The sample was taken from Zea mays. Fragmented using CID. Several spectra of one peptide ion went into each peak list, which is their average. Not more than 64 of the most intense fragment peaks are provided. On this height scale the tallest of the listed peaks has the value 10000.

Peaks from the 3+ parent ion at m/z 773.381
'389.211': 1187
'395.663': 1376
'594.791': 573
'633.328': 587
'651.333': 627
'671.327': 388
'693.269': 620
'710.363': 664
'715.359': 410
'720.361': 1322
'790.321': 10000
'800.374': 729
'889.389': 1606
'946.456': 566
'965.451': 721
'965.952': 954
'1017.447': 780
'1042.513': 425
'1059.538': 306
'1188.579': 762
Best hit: LFQPFSPELELQVPSDDSNR (99%)
Formula: C103H156N26O35
Share of listed intensity explained: 90%
Bond coverage: 10 of 19
Stretches of unproven order: L1-Q3, P4-F5, P7-E8, S15-R20
Interpreted peaks: 693.269: y6, 790.321: y7, 395.663: y7++, 889.389: y8, 1017.447: y9, 965.451: y17++, 389.211: b3, 633.328: b5, 720.361: b6, 946.456: b8, 1059.538: b9, 1188.579: b10, 1042.513: b9-NH3, 671.327: internal PFSPEL, 710.363: internal PELELQ, 965.952: y17++ M+1